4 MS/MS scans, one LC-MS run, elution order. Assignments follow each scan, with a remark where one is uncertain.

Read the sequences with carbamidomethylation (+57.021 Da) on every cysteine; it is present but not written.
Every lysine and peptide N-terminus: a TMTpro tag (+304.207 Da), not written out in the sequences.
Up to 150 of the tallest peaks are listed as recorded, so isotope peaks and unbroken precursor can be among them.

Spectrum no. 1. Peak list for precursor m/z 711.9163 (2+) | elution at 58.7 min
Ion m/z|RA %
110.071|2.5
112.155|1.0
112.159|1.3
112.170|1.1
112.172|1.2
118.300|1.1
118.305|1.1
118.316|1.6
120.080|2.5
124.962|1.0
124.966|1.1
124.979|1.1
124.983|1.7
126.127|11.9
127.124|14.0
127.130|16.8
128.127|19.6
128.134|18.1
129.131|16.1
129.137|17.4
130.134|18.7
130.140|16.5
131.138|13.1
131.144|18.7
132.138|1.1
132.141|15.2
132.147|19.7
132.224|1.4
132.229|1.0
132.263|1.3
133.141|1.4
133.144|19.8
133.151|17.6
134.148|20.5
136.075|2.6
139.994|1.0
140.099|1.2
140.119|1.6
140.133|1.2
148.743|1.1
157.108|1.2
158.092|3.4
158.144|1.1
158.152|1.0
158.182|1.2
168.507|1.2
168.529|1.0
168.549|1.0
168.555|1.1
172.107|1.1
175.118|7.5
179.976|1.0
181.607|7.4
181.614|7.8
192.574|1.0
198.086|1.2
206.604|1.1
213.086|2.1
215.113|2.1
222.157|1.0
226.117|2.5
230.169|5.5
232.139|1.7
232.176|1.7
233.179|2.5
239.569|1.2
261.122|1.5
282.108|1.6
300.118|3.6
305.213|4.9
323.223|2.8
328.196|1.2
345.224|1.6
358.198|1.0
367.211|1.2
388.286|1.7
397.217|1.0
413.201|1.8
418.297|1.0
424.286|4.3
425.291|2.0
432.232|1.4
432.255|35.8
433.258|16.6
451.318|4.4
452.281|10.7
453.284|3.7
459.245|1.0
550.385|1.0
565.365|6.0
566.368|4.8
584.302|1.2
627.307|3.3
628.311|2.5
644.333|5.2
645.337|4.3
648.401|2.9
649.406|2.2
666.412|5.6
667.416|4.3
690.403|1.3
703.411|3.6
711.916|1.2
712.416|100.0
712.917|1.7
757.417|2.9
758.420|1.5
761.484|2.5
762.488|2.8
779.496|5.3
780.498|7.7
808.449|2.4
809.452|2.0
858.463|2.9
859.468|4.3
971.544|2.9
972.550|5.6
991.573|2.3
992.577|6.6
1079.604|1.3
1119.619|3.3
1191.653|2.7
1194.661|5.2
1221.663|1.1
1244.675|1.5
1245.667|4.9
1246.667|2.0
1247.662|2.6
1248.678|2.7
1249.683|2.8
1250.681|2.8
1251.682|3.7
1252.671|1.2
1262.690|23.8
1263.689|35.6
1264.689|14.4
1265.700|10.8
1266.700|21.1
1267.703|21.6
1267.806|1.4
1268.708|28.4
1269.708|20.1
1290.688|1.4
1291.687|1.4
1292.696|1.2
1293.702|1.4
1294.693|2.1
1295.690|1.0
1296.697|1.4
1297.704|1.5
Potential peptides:
#1 FLTLPDSLGR [confident]
Modified residues: only the fixed ones
Molecular formula: C59[13C]7H108N14[15N]2O18
Protein match: GRIP and coiled-coil domain-containing protein 1 (GCC1, Q96CN9)
Marked peaks: y4 at 432.255, reporter ion at 134.148, reporter ion at 133.144, reporter ion at 132.147, reporter ion at 128.127, reporter ion at 130.134, reporter ion at 131.144, reporter ion at 128.134, reporter ion at 133.151, reporter ion at 129.137, reporter ion at 127.130, y4+i at 433.258, reporter ion at 130.140, reporter ion at 129.131, reporter ion at 132.141, reporter ion at 127.124, reporter ion at 131.138, reporter ion at 126.127, b1 at 452.281, y1 at 175.118, b2 at 565.365, b3 at 666.412, b4 at 779.496, y6 at 644.333, tag ion at 305.213, b3+i at 667.416, a1 at 424.286, y6+i at 645.337, b1+i at 453.284, int. PDS at 300.118, y1-NH3 at 158.092, y6-NH3 at 627.307, y9 at 971.544, y8 at 858.463, b3-H2O at 648.401, y7 at 757.417, y6-NH3+i at 628.311, b4-H2O at 761.484, imm. F at 120.080, b6 at 991.573, b3-H2O+i at 649.406, y2-NH3 at 215.113, a1+i at 425.291, int. LPDS at 413.201, y2 at 232.139, int. PDS-H2O at 282.108, y3 at 345.224, y7+i at 758.420, reporter ion at 133.141, y1-H2O at 157.108, y3-NH3 at 328.196, parent²⁺ at 711.916, reporter ion at 132.138

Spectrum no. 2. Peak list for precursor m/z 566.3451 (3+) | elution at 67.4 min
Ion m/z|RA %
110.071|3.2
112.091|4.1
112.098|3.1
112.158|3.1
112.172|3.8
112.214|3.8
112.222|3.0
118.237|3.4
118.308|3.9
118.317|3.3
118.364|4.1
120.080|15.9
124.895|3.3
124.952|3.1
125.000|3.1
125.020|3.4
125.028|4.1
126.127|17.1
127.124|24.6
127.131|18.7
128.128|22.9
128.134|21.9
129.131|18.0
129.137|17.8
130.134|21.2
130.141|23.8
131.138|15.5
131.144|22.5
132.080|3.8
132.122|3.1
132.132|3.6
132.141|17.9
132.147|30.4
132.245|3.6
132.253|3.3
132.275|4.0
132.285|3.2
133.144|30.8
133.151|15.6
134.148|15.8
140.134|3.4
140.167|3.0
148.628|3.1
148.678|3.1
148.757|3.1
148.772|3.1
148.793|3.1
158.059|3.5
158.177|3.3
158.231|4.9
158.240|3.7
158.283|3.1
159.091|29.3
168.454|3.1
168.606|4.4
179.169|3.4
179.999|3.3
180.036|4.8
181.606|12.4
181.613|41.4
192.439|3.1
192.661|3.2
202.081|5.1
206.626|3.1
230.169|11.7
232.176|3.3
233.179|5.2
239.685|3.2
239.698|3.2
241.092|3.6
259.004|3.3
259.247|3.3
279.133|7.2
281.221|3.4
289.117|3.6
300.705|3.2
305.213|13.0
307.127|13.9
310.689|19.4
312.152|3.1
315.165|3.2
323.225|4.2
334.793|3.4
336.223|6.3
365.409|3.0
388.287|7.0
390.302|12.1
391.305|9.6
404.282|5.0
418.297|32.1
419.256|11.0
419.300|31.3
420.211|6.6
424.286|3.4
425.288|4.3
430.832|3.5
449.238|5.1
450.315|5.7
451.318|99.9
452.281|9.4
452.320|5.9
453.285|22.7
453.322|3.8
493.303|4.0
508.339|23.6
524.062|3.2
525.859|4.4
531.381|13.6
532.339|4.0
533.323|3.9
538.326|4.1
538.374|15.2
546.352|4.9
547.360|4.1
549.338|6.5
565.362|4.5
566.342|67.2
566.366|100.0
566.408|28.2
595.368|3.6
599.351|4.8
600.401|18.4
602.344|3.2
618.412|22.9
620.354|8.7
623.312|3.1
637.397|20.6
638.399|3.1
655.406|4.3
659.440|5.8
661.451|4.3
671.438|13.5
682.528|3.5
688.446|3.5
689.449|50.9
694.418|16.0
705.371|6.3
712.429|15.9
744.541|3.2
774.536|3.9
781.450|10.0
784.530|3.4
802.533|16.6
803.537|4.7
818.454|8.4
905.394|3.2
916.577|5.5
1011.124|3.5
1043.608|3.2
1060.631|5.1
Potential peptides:
#1 LLSALNSGWK [confident]
Modified residues: only the fixed ones
Molecular formula: C66[13C]14H131N15[15N]4O20
Protein match: Pleckstrin homology domain-containing family M member 2 (PLEKHM2, Q8IWE5)
Marked peaks: y1 at 451.318, parent³⁺ at 566.342, b4 at 689.449, b1 at 418.297, reporter ion at 133.144, reporter ion at 132.147, imm. W at 159.091, reporter ion at 127.124, reporter ion at 130.141, reporter ion at 128.128, b3 at 618.412, reporter ion at 131.144, reporter ion at 128.134, reporter ion at 130.134, y2 at 637.397, y2-NH3²⁺ at 310.689, reporter ion at 127.131, b3-H2O at 600.401, reporter ion at 129.131, reporter ion at 132.141, reporter ion at 129.137, reporter ion at 126.127, b5 at 802.533, y3 at 694.418, reporter ion at 134.148, reporter ion at 133.151, reporter ion at 131.138, b2 at 531.381, b4-H2O at 671.438, tag ion at 305.213, a1 at 390.302, y4 at 781.450, y1+i at 452.320, b6 at 916.577, int. NS at 202.081, b8 at 1060.631, b5+i at 803.537, a4 at 661.451, a5 at 774.536, y1+2i at 453.322, int. LNS at 315.165, b8-NH3 at 1043.608, y2+i at 638.399

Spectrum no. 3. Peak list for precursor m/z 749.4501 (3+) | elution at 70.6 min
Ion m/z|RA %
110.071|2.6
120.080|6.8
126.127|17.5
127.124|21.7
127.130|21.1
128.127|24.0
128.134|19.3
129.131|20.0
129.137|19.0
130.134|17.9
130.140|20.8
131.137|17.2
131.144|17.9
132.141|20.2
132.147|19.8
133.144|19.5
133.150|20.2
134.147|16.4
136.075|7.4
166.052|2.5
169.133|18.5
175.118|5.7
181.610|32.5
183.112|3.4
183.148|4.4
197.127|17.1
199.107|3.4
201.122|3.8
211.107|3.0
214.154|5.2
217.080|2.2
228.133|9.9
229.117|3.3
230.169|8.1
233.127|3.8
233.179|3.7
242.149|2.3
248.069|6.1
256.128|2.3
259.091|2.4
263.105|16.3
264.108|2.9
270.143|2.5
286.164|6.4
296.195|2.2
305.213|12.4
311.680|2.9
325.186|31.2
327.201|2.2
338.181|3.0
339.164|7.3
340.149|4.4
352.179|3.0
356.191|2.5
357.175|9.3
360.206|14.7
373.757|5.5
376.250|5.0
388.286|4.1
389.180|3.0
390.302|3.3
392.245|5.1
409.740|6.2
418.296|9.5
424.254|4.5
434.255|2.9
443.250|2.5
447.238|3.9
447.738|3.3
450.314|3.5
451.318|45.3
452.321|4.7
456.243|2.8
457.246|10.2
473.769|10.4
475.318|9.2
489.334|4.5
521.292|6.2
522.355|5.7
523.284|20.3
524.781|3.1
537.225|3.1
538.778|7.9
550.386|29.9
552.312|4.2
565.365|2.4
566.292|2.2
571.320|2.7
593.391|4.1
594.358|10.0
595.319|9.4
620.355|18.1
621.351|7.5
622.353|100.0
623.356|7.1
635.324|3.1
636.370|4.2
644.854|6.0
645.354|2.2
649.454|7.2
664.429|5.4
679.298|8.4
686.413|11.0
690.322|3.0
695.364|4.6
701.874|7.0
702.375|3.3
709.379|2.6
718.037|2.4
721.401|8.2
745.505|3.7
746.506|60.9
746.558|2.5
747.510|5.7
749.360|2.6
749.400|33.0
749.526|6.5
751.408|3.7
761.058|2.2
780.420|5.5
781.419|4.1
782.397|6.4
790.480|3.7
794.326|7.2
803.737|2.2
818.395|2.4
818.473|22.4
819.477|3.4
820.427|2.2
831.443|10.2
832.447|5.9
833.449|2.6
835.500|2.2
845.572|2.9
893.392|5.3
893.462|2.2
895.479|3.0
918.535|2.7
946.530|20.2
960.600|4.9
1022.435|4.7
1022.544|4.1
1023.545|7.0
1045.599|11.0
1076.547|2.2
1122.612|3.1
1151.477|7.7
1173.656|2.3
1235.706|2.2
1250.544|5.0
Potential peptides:
#1 SMVPVQVQLDVPVVK [confident]
Modified residues: only the fixed ones
Molecular formula: C90[13C]14H178N20[15N]4O27S
Protein match: Regulator of chromosome condensation (RCC1, P18754)
Marked peaks: b3 at 622.353, y4 at 746.506, y1 at 451.318, int. PVQ at 325.186, y2 at 550.386, reporter ion at 128.127, b5 at 818.473, reporter ion at 127.124, reporter ion at 127.130, reporter ion at 130.140, b2 at 523.284, reporter ion at 132.141, reporter ion at 133.150, b6 at 946.530, reporter ion at 129.131, reporter ion at 132.147, reporter ion at 133.144, reporter ion at 128.134, reporter ion at 129.137, reporter ion at 131.144, reporter ion at 130.134, reporter ion at 126.127, reporter ion at 131.137, reporter ion at 134.147, tag ion at 305.213, b7 at 1045.599, a3 at 594.358, int. QLD at 357.175, y3 at 649.454, b3+i at 623.356, y4+i at 747.510, y4²⁺ at 373.757, b1 at 392.245, y6 at 960.600, y1+i at 452.321, int. VPVQ at 424.254, int. PVQVQ at 552.312, a5 at 790.480, b5+i at 819.477, y5 at 845.572, int. VQLD at 456.243, a6 at 918.535, int. QVQ at 356.191, b8 at 1173.656, int. VQV at 327.201, int. VPV at 296.195

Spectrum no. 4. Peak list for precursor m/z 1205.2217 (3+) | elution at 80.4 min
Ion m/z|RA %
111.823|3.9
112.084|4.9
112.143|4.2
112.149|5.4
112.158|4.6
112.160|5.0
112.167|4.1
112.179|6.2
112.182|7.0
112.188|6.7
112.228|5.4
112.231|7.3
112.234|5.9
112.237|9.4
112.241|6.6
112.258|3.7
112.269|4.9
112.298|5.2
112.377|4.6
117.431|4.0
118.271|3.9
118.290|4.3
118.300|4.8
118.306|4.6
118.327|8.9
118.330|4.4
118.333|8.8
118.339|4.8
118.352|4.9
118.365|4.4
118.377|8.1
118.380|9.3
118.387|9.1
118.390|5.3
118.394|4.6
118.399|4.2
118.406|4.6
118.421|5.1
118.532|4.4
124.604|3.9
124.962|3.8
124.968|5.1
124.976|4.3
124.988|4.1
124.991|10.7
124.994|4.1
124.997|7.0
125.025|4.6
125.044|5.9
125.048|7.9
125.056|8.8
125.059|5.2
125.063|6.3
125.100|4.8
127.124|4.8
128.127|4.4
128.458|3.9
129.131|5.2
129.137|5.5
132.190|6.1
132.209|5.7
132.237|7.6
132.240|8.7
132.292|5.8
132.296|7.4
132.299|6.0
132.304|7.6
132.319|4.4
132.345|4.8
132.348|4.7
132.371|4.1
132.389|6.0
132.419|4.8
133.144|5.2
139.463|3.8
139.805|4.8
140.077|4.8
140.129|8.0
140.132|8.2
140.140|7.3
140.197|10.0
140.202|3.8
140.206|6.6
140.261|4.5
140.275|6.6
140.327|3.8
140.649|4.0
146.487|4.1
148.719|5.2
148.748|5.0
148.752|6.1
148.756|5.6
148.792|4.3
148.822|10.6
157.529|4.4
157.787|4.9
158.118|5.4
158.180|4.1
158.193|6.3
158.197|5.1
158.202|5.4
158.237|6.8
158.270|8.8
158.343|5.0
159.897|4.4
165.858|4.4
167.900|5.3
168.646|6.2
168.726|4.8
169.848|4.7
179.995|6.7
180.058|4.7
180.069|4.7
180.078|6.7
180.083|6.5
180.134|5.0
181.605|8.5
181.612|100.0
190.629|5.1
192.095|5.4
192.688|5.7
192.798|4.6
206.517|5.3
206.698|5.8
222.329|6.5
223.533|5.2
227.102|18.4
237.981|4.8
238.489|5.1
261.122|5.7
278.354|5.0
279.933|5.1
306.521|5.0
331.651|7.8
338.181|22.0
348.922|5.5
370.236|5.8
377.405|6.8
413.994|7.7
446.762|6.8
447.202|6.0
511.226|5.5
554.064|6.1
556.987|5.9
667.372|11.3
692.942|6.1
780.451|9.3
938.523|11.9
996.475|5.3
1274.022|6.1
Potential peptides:
#1 NTFIGTPYWMAPEVIACDENPDATYDYR [tentative]
Marked peaks: y2 at 338.181, b6 at 938.523, b3 at 667.372, b4 at 780.451, reporter ion at 129.137, reporter ion at 129.131, reporter ion at 133.144, reporter ion at 127.124, reporter ion at 128.127

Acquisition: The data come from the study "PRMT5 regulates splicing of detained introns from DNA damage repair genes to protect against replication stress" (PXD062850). The sample derives from Homo sapiens. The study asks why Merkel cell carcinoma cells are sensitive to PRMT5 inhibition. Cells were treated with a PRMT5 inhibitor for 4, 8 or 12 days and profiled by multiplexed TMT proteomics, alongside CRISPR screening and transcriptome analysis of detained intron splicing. Cleavage enzyme: trypsin. Recorded with HCD fragmentation (instrument: Orbitrap Eclipse).